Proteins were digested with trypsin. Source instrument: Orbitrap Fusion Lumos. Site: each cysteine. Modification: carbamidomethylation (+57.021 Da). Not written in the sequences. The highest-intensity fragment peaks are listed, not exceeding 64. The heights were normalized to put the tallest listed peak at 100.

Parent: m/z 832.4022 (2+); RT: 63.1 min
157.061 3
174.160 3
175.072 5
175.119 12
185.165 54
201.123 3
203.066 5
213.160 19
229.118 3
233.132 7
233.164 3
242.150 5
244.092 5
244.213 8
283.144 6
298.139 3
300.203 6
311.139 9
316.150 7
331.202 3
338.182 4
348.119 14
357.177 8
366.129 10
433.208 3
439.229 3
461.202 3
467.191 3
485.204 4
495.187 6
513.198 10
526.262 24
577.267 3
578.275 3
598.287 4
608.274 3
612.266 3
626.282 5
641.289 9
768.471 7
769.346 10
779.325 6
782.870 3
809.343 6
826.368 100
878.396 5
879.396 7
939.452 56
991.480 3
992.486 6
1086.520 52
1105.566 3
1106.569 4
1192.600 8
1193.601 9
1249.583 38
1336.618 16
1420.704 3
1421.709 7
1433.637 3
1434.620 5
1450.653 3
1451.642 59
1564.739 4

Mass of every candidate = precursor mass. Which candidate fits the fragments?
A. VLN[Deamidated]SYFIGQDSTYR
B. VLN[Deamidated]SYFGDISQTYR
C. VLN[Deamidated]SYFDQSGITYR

The answer is A.

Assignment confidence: 0.99
Ions assigned: 175.119 = y1, 338.182 = y2, 439.229 = y3, 526.262 = y4, 641.289 = y5, 769.346 = y6, 826.368 = y7, 939.452 = y8, 1086.520 = y9, 1249.583 = y10, 1336.618 = y11, 1451.642 = y12, 1564.739 = y13, 782.870 = y13 2+, 213.160 = b2, 809.343 = y7-NH3, 1433.637 = y12-H2O, 1434.620 = y12-NH3, 185.165 = a2, 175.072 = N[Deamidated]S-CO internal, 201.123 = LN[Deamidated]-CO internal, 203.066 = N[Deamidated]S internal, 229.118 = LN[Deamidated] internal, 244.092 = QD internal, 283.144 = YF-CO internal, 298.139 = LN[Deamidated]S-H2O internal, 311.139 = YF internal, 316.150 = LN[Deamidated]S internal, 348.119 = N[Deamidated]SY-H2O internal, 366.129 = N[Deamidated]SY internal, 513.198 = N[Deamidated]SYF internal